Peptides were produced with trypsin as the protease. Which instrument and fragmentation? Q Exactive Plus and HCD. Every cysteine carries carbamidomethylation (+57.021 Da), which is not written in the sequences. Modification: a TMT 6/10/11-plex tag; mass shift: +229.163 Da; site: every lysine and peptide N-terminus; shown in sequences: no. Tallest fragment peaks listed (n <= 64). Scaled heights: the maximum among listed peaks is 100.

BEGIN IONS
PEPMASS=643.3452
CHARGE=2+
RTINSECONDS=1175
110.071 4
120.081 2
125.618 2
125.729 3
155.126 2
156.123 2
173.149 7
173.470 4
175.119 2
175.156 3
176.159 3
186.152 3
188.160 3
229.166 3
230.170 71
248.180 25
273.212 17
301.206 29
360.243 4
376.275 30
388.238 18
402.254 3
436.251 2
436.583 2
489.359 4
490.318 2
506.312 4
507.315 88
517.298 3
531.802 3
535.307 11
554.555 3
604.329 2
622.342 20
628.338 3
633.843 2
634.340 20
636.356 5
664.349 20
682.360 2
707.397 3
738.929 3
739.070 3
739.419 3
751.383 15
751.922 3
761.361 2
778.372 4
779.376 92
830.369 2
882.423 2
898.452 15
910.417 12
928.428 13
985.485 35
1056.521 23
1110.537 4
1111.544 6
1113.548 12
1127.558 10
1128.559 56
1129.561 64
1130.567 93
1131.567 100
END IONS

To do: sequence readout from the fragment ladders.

Precursor (2+) at m/z 643.3452: neutral mass 1284.676 Da.

The y ladder begins at 19.018 (water plus a proton) and is read from the C-terminus:
y1 376.275: +357.257 = K(+229.16)
y2 507.315: +131.040 = M
y3 622.342: +115.027 = D
y4 751.383: +129.041 = E
y5 898.452: +147.069 = F
y6 985.485: +87.033 = S
Subtracting the last y ion from MH+: 300.20 = A with the terminal +229.16

With a proton (1.007) as the starting point, the b ladder from the N-terminus reads:
b1 301.206: +300.199 = A with the terminal +229.16
b2 388.238: +87.032 = S
b3 535.307: +147.069 = F
b4 664.349: +129.042 = E
b5 779.376: +115.027 = D
b6 910.417: +131.041 = M
From the last b ion to the whole peptide (MH+, less water): 357.26 = K(+229.16)

ASFEDMK, calculated mass 1284.679 Da, is the peptide that was matched.

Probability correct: 99%
Interpreted peaks: 120.08 immonium F, 230.17 cleaved tag, 273.21 a1, 301.21 b1, 360.24 a2, 376.28 y1, 388.24 b2, 507.32 y2, 517.30 b3-18, 535.31 b3, 604.33 y3-18, 622.34 y3, 634.34 precursor-18(2+), 636.36 a4, 664.35 b4, 751.38 y4, 761.36 b5-18, 779.38 b5, 882.42 a6, 898.45 y5, 910.42 b6, 985.49 y6